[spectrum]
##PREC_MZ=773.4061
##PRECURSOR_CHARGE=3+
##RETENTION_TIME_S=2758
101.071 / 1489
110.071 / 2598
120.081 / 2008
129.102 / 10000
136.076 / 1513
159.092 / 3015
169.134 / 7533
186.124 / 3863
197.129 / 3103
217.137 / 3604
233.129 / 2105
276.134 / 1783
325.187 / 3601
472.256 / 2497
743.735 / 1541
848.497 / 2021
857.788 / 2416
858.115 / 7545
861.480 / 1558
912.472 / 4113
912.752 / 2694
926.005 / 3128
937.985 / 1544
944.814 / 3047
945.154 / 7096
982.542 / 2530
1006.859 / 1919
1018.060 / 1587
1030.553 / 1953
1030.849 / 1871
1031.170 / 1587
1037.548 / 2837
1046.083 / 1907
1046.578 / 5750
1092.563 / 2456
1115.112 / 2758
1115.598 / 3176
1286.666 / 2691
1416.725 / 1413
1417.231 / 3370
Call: MIAQGFLKHVLDQFGDETIR [60%]
Assigned peaks:
  101.071 Imm-Q
  110.071 Imm-H
  120.081 Imm-F
  186.124 y3-H2O++
  217.137 a2
  937.985 y16++
  1037.548 y18++

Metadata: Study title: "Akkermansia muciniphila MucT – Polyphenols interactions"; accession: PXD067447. The sample derives from Akkermansia muciniphila ATCC BAA-835. Conditions of this sample: strain: MucT (ATCC BAA-835); material: cells; medium: basal medium; treatment: vehicle control; time: 12 h. Enzyme: trypsin. Spectra from Orbitrap Exploris 480, fragmentation method HCD.